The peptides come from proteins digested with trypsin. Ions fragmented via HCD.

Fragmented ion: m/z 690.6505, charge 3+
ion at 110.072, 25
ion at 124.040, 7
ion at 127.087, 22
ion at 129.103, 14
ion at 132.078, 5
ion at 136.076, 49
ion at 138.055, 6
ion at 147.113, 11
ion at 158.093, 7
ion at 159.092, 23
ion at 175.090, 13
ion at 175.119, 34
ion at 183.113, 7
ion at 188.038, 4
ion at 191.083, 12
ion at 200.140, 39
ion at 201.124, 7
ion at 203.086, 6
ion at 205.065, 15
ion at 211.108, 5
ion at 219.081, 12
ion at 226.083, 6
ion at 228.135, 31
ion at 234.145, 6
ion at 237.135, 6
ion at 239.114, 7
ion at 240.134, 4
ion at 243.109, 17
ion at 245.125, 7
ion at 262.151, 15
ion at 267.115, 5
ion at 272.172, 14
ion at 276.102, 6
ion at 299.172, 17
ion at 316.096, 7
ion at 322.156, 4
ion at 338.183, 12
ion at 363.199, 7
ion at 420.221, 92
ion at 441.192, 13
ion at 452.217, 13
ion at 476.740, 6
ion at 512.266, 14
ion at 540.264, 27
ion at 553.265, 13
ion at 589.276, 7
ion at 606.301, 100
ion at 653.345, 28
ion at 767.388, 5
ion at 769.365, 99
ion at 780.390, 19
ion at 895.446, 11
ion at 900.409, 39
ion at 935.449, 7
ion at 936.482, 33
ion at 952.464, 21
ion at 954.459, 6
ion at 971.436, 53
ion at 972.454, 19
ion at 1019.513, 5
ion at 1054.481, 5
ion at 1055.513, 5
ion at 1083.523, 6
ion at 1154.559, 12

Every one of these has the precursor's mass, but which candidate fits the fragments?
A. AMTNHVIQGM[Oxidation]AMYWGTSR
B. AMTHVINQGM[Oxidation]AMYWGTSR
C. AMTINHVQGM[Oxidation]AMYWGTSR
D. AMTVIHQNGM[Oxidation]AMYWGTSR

Which one? B, AMTHVINQGM[Oxidation]AMYWGTSR.

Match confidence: very strong, 98%
Assignments: 110.072 is immonium H, 136.076 is immonium Y, 158.093 is y1-NH3, 159.092 is immonium W, 175.090 is a2, 175.119 is y1, 191.083 is internal M[Oxidation]A-CO, 200.140 is internal IN-CO, 203.086 is b2, 205.065 is internal GM[Oxidation], 219.081 is internal M[Oxidation]A, 228.135 is internal IN, 237.135 is internal HV, 239.114 is internal TH, 243.109 is internal NQ, 245.125 is y2-NH3, 262.151 is y2, 276.102 is internal GM[Oxidation]A, 338.183 is internal THV, 363.199 is y3, 420.221 is y4, 441.192 is b4, 476.740 is b9^2+, 512.266 is a5, 540.264 is b5, 589.276 is y5-NH3, 606.301 is y5, 653.345 is b6, 767.388 is b7, 769.365 is y6, 895.446 is b8, 900.409 is y7, 935.449 is b9-NH3, 952.464 is b9, 971.436 is y8, 1054.481 is y9-CH4SO